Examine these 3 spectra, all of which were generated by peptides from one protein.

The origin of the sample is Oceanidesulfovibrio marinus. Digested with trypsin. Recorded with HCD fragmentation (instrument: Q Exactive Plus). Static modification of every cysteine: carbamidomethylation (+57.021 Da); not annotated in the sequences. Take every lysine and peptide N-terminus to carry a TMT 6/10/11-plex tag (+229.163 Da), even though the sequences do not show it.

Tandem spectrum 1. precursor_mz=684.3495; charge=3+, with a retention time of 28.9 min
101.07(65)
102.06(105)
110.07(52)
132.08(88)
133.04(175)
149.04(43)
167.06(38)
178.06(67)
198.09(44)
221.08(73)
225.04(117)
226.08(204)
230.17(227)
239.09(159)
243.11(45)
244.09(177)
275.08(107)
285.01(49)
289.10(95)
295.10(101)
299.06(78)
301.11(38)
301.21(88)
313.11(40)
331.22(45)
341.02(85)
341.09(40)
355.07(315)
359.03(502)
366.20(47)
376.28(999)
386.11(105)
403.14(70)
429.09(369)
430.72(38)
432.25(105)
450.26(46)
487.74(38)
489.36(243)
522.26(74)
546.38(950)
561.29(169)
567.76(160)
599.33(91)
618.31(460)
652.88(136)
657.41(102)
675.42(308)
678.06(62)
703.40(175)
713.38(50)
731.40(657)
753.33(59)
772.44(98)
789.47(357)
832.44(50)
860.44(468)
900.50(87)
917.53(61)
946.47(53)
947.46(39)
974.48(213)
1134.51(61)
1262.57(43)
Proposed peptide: AMEGIENCQNEGLK
Chance of being right: 99%
Ions assigned:
ion	m/z
y1	376.28
y2	489.36
y3	546.38
y4	675.42
y5	789.47
y6	917.53
b1	301.21
b2	432.25
b3	561.29
b4	618.31
b5	731.40
b6	860.44
b7	974.48
b8	1134.51
b9	1262.57
y4-H2O	657.41
y5-NH3	772.44
y6-NH3	900.50
y6-H2O^2	450.26
b5-H2O	713.38
a5	703.40
a6	832.44
internal-EN-H2O	226.08
internal-QN	243.11
internal-EN	244.09
internal-NC	275.08
internal-CQ	289.10
internal-NEG	301.11
internal-NCQ	403.14
imm. Q	101.07
imm. E	102.06
imm. C(cam)	133.04
cleaved tag	230.17

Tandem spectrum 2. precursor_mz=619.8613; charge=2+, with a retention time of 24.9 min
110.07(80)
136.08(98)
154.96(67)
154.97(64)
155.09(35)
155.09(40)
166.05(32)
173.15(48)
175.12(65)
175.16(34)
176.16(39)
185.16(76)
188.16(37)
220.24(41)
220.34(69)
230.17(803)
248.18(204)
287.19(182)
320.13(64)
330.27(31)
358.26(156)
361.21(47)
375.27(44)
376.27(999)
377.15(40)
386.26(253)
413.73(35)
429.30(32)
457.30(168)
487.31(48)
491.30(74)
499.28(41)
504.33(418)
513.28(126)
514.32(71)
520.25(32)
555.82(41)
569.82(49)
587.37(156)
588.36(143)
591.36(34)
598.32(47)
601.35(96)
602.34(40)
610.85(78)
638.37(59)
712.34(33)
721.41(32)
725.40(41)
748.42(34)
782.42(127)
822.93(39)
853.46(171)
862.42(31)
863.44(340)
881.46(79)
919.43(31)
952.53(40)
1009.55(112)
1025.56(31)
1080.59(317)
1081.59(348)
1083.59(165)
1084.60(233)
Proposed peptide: GVAGSFDK
Chance of being right: 99%
Ions assigned:
ion	m/z
y1	376.27
y2	491.30
y3	638.37
y4	725.40
y5	782.42
y6	853.46
y7	952.53
b1	287.19
b2	386.26
b3	457.30
b4	514.32
b5	601.35
b6	748.42
b7	863.44
a2	358.26
a3	429.30
precursor-H2O^2	610.85
cleaved tag	230.17

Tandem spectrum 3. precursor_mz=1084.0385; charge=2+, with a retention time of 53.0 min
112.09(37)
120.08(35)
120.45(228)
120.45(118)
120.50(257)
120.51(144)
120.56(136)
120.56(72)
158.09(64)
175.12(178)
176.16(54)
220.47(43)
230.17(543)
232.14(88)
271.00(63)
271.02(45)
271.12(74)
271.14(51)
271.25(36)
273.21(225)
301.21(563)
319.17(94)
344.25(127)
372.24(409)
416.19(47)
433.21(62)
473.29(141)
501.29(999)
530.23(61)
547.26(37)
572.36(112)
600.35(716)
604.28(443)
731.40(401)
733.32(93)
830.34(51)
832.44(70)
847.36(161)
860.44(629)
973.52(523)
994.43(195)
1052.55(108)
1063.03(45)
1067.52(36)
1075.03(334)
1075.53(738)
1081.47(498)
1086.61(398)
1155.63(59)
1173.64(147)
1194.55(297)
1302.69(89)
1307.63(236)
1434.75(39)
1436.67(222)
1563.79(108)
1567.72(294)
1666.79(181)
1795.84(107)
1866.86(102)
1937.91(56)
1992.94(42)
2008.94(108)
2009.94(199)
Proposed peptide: AAEVMELLSFNEGNNSGR
Chance of being right: 99%
Ions assigned:
ion	m/z
y1	175.12
y2	232.14
y3	319.17
y4	433.21
y5	547.26
y6	604.28
y7	733.32
y8	847.36
y9	994.43
y10	1081.47
y11	1194.55
y12	1307.63
y13	1436.67
y14	1567.72
y15	1666.79
y16	1795.84
y17	1866.86
b1	301.21
b2	372.24
b3	501.29
b4	600.35
b5	731.40
b6	860.44
b7	973.52
b8	1086.61
b9	1173.64
b11	1434.75
b12	1563.79
b17	1992.94
y1-NH3	158.09
y4-NH3	416.19
y5-NH3	530.23
y8-NH3	830.34
b9-H2O	1155.63
b10-H2O	1302.69
a1	273.21
a2	344.25
a3	473.29
a4	572.36
a6	832.44
precursor-H2O^2	1075.03
precursor-NH3^2	1075.53
imm. R-NH3	112.09
imm. F	120.08
cleaved tag	230.17

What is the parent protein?
Pre-heme d1 synthase (ahbC, A0A6P1ZKS9).

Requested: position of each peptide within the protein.
GVAGSFDK (158-165), AMEGIENCQNEGLK (166-179), AAEVMELLSFNEGNNSGR (280-297).

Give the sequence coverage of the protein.
40 of 395 residues (10%).